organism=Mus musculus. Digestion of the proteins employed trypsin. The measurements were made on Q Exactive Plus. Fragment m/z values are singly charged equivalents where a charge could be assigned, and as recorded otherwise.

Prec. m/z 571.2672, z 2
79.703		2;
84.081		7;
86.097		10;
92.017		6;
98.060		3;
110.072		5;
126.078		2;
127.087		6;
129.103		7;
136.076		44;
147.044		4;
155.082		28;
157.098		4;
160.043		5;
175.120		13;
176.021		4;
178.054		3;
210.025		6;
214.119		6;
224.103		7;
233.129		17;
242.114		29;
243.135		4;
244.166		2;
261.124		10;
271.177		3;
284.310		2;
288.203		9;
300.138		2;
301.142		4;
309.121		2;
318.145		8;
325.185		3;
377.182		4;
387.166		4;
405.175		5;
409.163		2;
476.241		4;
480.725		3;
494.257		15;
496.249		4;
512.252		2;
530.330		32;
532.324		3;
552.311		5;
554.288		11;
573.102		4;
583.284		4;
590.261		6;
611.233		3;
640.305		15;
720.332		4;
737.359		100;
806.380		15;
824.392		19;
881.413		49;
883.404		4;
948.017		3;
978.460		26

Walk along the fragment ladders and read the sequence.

Precursor m/z 571.2672, charge 2+, neutral mass 1140.520 Da.

y ladder, starting at 19.018 for water plus a proton, read from the C-terminus:
y1 175.120: +156.102 = R
y ion 496.249: +321.129 = an unread stretch
y ion 583.284: +87.035 = S
y ion 640.305: +57.021 = G
y ion 737.359: +97.054 = P
y ion 824.392: +87.033 = S
y ion 881.413: +57.021 = G
y ion 978.460: +97.047 = P
Gap between the last y ion and the whole peptide (MH+): 163.07 = Y

b ladder from the N-terminus, baseline proton = 1.007:
b2 261.124: +260.117 = a gap, perhaps L/I + M(+15.99), or P + Y
b3 318.145: +57.021 = G
b4 405.175: +87.030 = S

So far the sequence reads YPGSPGS[321.129]R, with masses in place of the unread parts.

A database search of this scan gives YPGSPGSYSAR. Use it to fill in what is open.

Gap 321.129 -> YSA (321.132)
Its calculated mass is 1140.520 Da, and the precursor gives 1140.520.

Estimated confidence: firm, 99%
Annotation:
* 127.09 = int PG-CO
* 136.08 = imm(Y)
* 155.08 = int PG
* 175.12 = y1+
* 224.10 = int PGS-H2O
* 233.13 = a2+
* 242.11 = int PGS
* 261.12 = b2+
* 300.14 = b3-H2O+
* 318.15 = b3+
* 377.18 = a4+
* 387.17 = b4-H2O+
* 405.18 = b4+
* 496.25 = y4+
* 583.28 = y5+
* 640.31 = y6+
* 720.33 = y7-NH3+
* 737.36 = y7+
* 806.38 = y8-H2O+
* 824.39 = y8+
* 881.41 = y9+
* 978.46 = y10+